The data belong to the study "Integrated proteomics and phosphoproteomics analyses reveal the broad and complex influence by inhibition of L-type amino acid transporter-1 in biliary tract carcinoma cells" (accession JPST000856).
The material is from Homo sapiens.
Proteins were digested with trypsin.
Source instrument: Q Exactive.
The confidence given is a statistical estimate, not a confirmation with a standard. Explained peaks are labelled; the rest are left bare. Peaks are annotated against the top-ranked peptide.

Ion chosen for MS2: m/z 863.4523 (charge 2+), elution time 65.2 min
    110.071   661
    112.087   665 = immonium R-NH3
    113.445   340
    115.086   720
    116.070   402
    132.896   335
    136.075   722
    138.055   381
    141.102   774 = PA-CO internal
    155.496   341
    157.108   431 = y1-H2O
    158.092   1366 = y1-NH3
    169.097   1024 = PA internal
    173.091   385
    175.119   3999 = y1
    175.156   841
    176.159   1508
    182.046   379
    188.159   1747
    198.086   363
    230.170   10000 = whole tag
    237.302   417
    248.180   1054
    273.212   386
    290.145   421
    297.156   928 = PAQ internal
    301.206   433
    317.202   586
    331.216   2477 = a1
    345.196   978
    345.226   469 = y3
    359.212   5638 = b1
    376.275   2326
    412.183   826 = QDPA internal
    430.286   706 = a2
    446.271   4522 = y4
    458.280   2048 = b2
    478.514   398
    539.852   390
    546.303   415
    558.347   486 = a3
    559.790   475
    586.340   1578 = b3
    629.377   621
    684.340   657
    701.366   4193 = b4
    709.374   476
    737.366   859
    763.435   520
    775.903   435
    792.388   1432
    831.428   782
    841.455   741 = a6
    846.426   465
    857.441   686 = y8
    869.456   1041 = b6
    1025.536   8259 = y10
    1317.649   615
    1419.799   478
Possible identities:
#1 (+229.16)-EVQDPAPAQDTGLR | 0.99
Modified residues: a TMT 6/10/11-plex tag on the N-terminus; Calculated mass: 1724.8896 Da; Intensity explained: 68%; Cleavages seen: 8 of 13; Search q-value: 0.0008; Precursor neutral mass: 1724.890 Da; Stretches of unproven order: P5-A6, P7-D10, G12-L13